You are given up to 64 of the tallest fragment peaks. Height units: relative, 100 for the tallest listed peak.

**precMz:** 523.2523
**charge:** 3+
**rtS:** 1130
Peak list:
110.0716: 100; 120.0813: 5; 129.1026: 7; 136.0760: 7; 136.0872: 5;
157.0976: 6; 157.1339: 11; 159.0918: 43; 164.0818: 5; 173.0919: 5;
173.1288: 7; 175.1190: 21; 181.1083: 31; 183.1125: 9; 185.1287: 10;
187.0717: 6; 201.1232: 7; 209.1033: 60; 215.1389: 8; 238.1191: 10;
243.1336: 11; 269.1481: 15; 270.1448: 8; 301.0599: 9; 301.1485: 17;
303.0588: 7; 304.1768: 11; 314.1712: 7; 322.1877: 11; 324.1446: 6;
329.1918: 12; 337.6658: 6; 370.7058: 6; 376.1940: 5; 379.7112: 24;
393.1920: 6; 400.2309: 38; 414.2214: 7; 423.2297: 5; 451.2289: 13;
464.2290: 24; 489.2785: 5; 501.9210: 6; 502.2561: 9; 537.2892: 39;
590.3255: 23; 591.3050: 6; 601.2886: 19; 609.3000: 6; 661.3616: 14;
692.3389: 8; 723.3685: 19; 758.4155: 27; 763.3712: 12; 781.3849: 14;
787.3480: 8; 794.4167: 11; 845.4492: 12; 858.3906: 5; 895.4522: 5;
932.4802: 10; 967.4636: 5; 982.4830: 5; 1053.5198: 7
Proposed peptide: HAIEASTAWHAAM[Oxidation]R
Confidence: 99%
Lower-ranked matches: n/a
Modifications: oxidation on M13 | Monoisotopic mass: 1566.7361 Da | Bond coverage: 9 of 13 | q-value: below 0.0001 | Precursor neutral mass: 1566.735 Da | Order taken from the database: H1-A2, A5-S6, T7-A8, A12-M13
Identified fragments:
| m/z | ion |
|---|---|
| 110.0716 | imm H |
| 209.1033 | b2 |
| 159.0918 | imm W |
| 537.2892 | y5-CH4SO |
| 400.2309 | y4-CH4SO |
| 181.1083 | a2 |
| 464.2290 | y4 |
| 175.1190 | y1 |
| 723.3685 | y6-CH4SO |
| 601.2886 | y5 |
| 301.1485 | y5²⁺ |
| 269.1481 | y5-CH4SO²⁺ |
| 781.3849 | b8 |
| 451.2289 | b4 |
| 329.1918 | y3-CH4SO |
| 763.3712 | b8-H2O |
| 243.1336 | internal-IE |
| 157.1339 | internal-AI-CO |
| 304.1768 | b3-H2O |
| 322.1877 | b3 |
| 185.1287 | internal-AI |
| 502.2561 | parent-CH4SO³⁺ M+1 |
| 692.3389 | b7-H2O |
| 215.1389 | internal-IE-CO |
| 314.1712 | internal-AIE |
| 1053.5198 | y10-CH4SO |
| 324.1446 | internal-WH |
| 393.1920 | y3 |
| 609.3000 | b6 |
| 501.9210 | parent-CH4SO³⁺ |
| 982.4830 | y9-CH4SO |
| 173.0919 | internal-TA |
| 967.4636 | b9 |
| 895.4522 | y8-CH4SO |
Another precursor seems to contribute: LSSPATLNSR [z=2] - b2 201.1232, y3 376.1940, y4 489.2785, y5 590.3255, y6 661.3616, y7 758.4155, y8 845.4492, y9 932.4802

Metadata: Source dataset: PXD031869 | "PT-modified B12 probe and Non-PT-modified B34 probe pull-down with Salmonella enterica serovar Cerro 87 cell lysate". The sample material stems from Salmonella enterica subsp. enterica serovar Cerro. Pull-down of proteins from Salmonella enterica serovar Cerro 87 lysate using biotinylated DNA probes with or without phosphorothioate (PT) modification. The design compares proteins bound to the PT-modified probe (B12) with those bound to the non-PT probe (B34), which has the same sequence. Sample conditions: strain: Cerro 87; material: cell lysate pull-down; medium: LB; treatment: PT-modified DNA probe B12 pull-down. enzyme=trypsin. Instrument | Q Exactive.